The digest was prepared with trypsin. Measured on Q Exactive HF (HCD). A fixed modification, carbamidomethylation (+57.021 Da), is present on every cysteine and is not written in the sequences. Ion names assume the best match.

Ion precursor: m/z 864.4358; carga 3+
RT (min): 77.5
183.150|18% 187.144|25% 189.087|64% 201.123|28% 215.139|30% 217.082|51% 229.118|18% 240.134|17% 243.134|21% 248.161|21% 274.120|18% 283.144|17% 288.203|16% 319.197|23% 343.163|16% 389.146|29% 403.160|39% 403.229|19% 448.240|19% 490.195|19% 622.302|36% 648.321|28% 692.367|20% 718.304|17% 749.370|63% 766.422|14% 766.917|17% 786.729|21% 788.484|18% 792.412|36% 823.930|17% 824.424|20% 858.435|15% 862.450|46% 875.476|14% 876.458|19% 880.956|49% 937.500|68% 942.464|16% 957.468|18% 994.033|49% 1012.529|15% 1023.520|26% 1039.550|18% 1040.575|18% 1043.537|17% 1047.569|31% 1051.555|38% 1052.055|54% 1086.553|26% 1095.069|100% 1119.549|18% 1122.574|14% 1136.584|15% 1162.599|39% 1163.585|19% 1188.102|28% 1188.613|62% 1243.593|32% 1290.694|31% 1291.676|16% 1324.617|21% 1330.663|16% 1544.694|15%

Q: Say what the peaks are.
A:
248.161 → y2
319.197 → y3
448.240 → y4
648.321 → y6
749.370 → y7
862.450 → y8
1047.569 → y10
1162.599 → y11
1290.694 → y12
766.422 → y14++
823.930 → y15++
880.956 → y16++
937.500 → y17++
994.033 → y18++
1051.555 → y19++
1095.069 → y20++
1188.102 → y21++
792.412 → y21+++
217.082 → b2
403.160 → b3
490.195 → b4
718.304 → b6
1086.553 → y20-NH3++
189.087 → a2
858.435 → prec-H2O+++
187.144 → internal IT-CO
201.123 → internal DL-CO
215.139 → internal IT
229.118 → internal DL
274.120 → internal WS
343.163 → internal LND
389.146 → internal WSD
766.917 → y14++ isotope
1052.055 → y19++ isotope
1188.613 → y21++ isotope

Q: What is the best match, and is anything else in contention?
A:
- SEWSDLLNDLQKDGKITAEEATK	99%